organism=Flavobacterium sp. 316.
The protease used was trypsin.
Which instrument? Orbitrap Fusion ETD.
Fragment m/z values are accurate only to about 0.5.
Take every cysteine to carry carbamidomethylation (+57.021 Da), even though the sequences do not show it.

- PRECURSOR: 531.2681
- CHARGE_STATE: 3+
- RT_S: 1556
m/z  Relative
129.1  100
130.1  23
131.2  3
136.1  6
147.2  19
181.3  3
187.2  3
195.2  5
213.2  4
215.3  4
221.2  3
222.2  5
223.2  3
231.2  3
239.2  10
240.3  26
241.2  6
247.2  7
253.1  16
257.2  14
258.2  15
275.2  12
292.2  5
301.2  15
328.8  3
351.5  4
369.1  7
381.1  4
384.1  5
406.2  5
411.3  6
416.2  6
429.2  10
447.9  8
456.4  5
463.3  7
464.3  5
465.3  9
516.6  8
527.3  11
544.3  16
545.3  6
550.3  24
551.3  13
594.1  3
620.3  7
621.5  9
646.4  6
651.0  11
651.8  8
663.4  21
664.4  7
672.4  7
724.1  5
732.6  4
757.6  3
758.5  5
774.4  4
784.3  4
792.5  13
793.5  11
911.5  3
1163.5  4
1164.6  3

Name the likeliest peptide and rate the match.
KYHDQKELSGMQK, firm

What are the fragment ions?
y1-H2O 129.1, y5 550.3, y6 663.4, y1 147.2, b4 544.3, y2-NH3 258.2, y2-H2O 257.2, y7 792.5, y2 275.2, b4-NH3 527.3, b3 429.2, b7++ 465.3, y4 463.3, b5 672.4, y6 iso1 664.4, b4 iso1 545.3, b3-H2O 411.3, imm Y 136.1, b2 292.2, y3 406.2, y10 1163.5, b3++ 215.3, y7-H2O 774.4, y12++ 732.6, y10 iso1 1164.6, b7-H2O 911.5

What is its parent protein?
Uncharacterized protein (BB050_01623, A0A1G5C2L7, Flavobacterium anhuiense), residues 39 to 51; number of other genes with the same peptide: 1.

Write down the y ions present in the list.
y1, y2, y3, y4, y5, y6, y7, y10 and y12.